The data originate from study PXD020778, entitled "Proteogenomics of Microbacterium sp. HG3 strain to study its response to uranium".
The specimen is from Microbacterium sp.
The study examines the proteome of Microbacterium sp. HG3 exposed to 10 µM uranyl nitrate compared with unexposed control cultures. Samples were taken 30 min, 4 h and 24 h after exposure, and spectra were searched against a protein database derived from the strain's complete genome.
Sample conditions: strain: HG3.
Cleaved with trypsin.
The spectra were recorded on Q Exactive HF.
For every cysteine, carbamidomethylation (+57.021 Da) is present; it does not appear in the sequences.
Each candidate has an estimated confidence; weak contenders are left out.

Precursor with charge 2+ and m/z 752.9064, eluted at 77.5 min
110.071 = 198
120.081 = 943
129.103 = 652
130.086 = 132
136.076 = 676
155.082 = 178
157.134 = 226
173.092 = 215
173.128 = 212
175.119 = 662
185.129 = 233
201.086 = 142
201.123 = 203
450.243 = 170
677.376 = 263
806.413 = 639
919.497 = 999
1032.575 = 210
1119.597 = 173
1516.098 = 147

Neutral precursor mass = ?
A neutral mass of 1503.798 Da follows from (m/z − 1.00728) × 2.

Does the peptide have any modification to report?
No.

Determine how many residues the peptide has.
It contains 15 residues.

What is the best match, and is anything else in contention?
LASNSLLEGAVFGAR
Estimated confidence: 99%
Close rivals: none

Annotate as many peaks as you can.
Imm-F	120.081
a2	157.134
int. SL-CO	173.128
y1	175.119
b2	185.129
int. SL	201.123
y4	450.243
y7	677.376
y8	806.413
y9	919.497
y10	1032.575
y11	1119.597

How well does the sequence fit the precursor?
Error -4.2 ppm vs. calculated m/z 752.9095.

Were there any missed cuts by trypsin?
No missed cleavages.